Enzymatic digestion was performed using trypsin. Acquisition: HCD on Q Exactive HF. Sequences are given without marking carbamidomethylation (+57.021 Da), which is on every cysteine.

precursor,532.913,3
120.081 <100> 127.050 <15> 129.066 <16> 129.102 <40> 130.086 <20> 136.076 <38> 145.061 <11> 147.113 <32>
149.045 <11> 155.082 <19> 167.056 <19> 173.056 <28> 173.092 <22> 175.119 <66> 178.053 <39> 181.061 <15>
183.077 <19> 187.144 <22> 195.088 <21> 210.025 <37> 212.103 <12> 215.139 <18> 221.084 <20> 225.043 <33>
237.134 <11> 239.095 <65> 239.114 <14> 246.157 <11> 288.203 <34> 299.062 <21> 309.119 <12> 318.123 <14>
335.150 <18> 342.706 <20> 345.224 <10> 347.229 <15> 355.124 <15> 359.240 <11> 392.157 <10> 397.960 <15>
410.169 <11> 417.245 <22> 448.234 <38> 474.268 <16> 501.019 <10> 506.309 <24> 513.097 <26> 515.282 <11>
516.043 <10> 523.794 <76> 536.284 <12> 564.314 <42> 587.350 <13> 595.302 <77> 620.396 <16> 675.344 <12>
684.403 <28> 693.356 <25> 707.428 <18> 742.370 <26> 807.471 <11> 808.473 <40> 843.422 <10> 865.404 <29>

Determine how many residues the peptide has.
Length: 13 residues.

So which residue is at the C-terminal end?
Arginine [R].

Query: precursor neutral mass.
A neutral mass of 1595.717 Da follows from (m/z − 1.00728) × 3.

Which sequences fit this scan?
1) GHTQDTNTFFLCR	firm

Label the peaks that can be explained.
175.119 [y1], 335.150 [y2], 448.234 [y3], 595.302 [y4], 742.370 [y5], 843.422 [y6], 195.088 [b2], 318.123 [y2-NH3], 120.081 [imm. F]

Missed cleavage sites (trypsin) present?
None present.

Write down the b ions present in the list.
b2.

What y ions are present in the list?
y1, y2, y3, y4, y5 and y6.

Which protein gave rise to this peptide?
FAD synthase (FLAD1, Q8NFF5), residues 125 to 137.